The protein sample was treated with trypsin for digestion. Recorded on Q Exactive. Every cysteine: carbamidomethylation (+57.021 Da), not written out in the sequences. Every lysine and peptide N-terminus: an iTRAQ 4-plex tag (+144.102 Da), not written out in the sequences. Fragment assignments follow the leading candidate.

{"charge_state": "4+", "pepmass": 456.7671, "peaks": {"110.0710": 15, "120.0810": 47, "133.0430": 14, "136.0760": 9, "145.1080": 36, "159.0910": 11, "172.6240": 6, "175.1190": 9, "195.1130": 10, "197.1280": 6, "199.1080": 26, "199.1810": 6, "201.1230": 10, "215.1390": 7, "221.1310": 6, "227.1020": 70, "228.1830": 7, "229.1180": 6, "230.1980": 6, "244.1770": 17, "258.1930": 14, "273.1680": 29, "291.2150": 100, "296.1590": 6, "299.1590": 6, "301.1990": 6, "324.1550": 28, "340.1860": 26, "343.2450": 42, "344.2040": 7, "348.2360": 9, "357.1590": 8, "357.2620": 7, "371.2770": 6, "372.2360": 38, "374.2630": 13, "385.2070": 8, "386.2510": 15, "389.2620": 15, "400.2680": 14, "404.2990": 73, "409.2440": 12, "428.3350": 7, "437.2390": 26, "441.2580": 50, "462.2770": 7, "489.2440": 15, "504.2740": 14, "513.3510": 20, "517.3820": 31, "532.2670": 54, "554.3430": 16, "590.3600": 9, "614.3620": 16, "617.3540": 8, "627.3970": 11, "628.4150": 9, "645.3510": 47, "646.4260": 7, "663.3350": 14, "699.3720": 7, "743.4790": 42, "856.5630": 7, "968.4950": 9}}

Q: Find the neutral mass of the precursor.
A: 1823.039 Da, calculated as (m/z − 1.00728) × 4.

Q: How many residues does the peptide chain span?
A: 13 residues.

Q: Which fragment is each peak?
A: 133.0430 immonium C(cam) | 145.1080 whole tag | 273.1680 b1 | 291.2150 y1 | 324.1550 int. PPE | 340.1860 int. PEL | 372.2360 b2 | 404.2990 y2 | 437.2390 int. IPPE | 504.2740 a3 | 517.3820 y3 | 532.2670 b3 | 590.3600 y9²⁺ | 617.3540 a4 | 628.4150 y4-H2O | 645.3510 b4 | 646.4260 y4 | 663.3350 int. PPELPE | 743.4790 y5 | 856.5630 y6 | 968.4950 b7

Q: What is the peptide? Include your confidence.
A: QVCIPPELPELLK, 99%

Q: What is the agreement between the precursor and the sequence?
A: Taking 456.7690 as the calculated m/z, the error equals -4.2 ppm.

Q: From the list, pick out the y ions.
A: y1, y2, y3, y4, y5, y6 and y9.

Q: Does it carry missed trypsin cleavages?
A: No.